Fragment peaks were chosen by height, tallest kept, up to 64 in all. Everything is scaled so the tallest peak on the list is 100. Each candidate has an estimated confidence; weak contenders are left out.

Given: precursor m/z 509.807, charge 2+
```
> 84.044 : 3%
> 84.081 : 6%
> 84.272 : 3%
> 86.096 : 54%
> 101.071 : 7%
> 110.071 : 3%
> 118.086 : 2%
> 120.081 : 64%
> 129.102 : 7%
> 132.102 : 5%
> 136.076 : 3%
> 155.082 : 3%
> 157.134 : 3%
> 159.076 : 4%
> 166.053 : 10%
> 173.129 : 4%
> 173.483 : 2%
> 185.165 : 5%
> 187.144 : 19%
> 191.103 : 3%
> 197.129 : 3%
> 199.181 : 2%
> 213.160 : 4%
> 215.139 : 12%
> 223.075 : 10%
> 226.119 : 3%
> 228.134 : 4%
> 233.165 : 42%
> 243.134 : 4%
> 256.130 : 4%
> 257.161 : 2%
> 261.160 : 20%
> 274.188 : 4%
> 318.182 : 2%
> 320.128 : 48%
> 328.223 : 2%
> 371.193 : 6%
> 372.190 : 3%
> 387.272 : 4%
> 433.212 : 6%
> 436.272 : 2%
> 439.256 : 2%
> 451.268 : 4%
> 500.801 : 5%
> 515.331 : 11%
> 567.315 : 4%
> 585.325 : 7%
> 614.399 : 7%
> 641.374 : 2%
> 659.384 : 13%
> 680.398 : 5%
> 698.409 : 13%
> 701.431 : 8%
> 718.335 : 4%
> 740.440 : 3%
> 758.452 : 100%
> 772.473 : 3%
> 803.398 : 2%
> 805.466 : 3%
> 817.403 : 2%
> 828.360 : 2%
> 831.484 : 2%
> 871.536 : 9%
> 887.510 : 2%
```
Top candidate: FLGSVQIRV, 0.99
Elemental formula: C47H79N13O12
Calculated monoisotopic mass: 1017.5971 Da
Explained intensity: 59%
Backbone bonds with an ion: 8 of 8
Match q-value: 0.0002
From protein: Lipoxygenase homology domain-containing protein 1 (LOXHD1, Q8IVV2)
Residues: 766-774
Neutral mass: 1017.599 Da
Fragment assignments: {"Imm-Q-NH3": 84.04, "Imm-L/I": 86.10, "Imm-Q": 101.07, "y_1+": 118.09, "Imm-F": 120.08, "int. VQ": 228.13, "a_2+": 233.17, "y_2-NH3+": 257.16, "b_2+": 261.16, "y_2+": 274.19, "b_3+": 318.18, "int. GSVQ": 372.19, "y_3+": 387.27, "y_8++": 436.27, "b_8++": 451.27, "parent-H2O++": 500.80, "y_4+": 515.33, "y_5+": 614.40, "y_6+": 701.43, "y_7-H2O+": 740.44, "y_7+": 758.45, "y_8+": 871.54}
Probable second peptide in the scan: TILEQIPGM[+15.9949] [z=2] - y_1+ 166.05, b_2+ 215.14, y_2+ 223.08, y_3+ 320.13, b_3+ 328.22, y_4+ 433.21, b_5+ 585.33, b_6+ 698.41, y_7+ 803.40

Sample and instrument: The sample material stems from Homo sapiens. The sample: run type: fraction series; strain: SK-N-MC expressing HLA-A*02:01; material: cells; health: Ewing sarcoma; treatment: interferon gamma; dose: 100 IU/mL; time: 24 h; extract: HLA class I peptides (bb7.2 immunoprecipitation); fraction: 5. The samples were not digested with a protease. Acquired on Orbitrap Fusion with HCD.